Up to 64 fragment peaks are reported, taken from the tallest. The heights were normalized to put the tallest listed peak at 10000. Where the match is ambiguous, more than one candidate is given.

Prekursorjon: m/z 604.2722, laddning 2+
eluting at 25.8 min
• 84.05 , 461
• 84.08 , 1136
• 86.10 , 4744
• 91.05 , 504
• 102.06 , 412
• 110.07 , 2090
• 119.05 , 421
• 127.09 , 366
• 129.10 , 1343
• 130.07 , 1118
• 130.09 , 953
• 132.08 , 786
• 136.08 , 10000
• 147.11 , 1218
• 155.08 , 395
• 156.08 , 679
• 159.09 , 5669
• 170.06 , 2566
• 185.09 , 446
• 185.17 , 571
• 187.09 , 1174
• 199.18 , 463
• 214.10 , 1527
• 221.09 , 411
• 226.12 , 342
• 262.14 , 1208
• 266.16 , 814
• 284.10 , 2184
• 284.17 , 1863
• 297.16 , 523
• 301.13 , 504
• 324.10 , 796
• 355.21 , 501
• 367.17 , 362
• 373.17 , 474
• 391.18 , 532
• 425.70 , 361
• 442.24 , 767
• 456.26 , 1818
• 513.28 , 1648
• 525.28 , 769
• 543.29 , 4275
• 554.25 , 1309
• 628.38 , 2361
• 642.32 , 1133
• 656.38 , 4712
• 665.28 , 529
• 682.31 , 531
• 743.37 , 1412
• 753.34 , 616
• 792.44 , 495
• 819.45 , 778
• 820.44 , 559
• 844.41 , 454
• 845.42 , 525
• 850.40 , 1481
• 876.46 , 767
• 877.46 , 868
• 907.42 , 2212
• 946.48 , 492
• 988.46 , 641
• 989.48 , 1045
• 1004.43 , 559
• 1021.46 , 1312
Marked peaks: 147.11 is y_1 +K; 262.14 is y_2 +D; 391.18 is y_3 +E; 554.25 is y_4 +Y; 682.31 is y_5 +Q; 753.34 is y_6 +A; 850.40 is y_7 +P; 425.70 is y_7 2+; 907.42 is y_8 +G; 1021.46 is y_9 +N; 301.13 is b_2 +WN; 129.10 is y_1-H2O; 130.09 is y_1-NH3; 373.17 is y_3-H2O; 665.28 is y_5-NH3; 1004.43 is y_9-NH3; 284.10 is b_2-NH3; 226.12 is int. GPA; 297.16 is int. PAQ; 84.05 is imm(E-H2O); 84.08 is imm(K-NH3); 102.06 is imm(E); 136.08 is imm(Y); 159.09 is imm(W)
Ranking:
1) WNGPAQYEDK | high, 99%
Modifications: none
Molecular formula: C54H74N14O18
Theoretical neutral mass: 1206.5306 Da
Explained intensity: 43%
Bond coverage: 9 of 9
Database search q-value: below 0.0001
Source protein: Cytochrome c peroxidase, mitochondrial (CCP1, Q4ING3)
Taxon: Gibberella zeae
Precursor neutral mass: 1206.530 Da

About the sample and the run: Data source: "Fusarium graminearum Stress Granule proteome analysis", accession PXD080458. The origin of the sample is Fusarium graminearum. Recorded for this sample: extract: stress granule-enriched fraction. Proteolysis: trypsin. Instrument: Q Exactive.